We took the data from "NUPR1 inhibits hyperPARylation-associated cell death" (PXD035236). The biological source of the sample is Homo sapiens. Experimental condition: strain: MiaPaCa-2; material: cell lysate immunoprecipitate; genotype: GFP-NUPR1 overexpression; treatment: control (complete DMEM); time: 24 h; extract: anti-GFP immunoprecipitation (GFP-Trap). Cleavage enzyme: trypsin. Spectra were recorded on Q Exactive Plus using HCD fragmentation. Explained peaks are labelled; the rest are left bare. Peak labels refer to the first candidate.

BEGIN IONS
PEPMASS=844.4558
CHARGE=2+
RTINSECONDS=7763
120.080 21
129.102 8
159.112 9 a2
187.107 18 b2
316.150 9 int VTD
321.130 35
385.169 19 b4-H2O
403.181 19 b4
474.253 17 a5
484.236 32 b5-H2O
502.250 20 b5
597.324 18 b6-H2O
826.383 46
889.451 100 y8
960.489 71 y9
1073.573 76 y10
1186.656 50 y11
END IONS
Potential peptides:
  SVTDVIIAPLC[Carbamidomethyl]TSVGR, 90%
Modified residues: carbamidomethylation on C11 | Matched intensity: 81% | Taxon: Homo sapiens | Precursor neutral mass: 1686.897 Da